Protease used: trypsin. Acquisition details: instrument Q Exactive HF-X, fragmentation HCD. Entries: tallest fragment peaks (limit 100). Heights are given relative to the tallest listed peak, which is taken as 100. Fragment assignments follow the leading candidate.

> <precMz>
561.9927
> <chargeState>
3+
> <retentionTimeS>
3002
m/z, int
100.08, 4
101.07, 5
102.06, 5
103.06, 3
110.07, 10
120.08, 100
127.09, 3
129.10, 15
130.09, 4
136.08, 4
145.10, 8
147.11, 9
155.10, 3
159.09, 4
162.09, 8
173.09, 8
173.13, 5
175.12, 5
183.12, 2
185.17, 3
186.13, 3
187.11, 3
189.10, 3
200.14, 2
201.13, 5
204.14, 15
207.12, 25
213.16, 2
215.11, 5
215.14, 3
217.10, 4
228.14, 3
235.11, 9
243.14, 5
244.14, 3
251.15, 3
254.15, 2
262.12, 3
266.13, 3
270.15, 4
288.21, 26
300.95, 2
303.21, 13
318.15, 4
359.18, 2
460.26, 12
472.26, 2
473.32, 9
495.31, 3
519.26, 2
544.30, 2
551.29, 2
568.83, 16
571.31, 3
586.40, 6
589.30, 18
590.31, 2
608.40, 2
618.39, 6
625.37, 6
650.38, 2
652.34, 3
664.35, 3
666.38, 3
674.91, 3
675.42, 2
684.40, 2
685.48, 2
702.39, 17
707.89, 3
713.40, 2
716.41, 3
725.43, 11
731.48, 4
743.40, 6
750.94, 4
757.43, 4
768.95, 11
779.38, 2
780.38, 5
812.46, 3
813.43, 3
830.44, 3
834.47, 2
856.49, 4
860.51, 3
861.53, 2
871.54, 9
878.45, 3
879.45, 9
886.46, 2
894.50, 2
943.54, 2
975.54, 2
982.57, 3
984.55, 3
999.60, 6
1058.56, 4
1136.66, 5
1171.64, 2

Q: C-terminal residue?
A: Lysine (K).

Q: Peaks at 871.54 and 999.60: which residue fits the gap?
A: The residue mass of glutamine (Q) is 128.06, which matches the gap of 128.06.

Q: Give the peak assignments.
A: 147.11: y(1), 204.14: y(2), 303.21: y(3), 473.32: y(5), 586.40: y(6), 871.54: y(9), 999.60: y(10), 1136.66: y(11), 568.83: y(11)^2+, 625.37: y(12)^2+, 674.91: y(13)^2+, 725.43: y(14)^2+, 768.95: y(15)^2+, 235.11: b(2), 129.10: y(1)-H2O, 130.09: y(1)-NH3, 186.13: y(2)-H2O, 187.11: y(2)-NH3, 982.57: y(10)-NH3, 217.10: b(2)-H2O, 318.15: b(3)-H2O, 207.12: a(2), 173.13: internal-TV-CO, 183.12: internal-TV-H2O, 185.17: internal-VI-CO, 201.13: internal-TV, 213.16: internal-VI, 251.15: internal-IH, 266.13: internal-HQ, 101.07: imm Q, 102.06: imm E, 110.07: imm H, 120.08: imm F

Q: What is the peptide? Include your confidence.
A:
  FSTVIHQGEVLGIVGK, probability 99%
Probable second peptide in the scan: ATVDKLDLQLEGDLR (3+), giving 173.09: b(2), 175.12: y(1), 288.21: y(2), 460.26: y(4), 589.30: y(5), 702.39: y(6), 743.40: b(7), 830.44: y(7), 856.49: b(8), 984.55: b(9), 1058.56: y(9), 1171.64: y(10)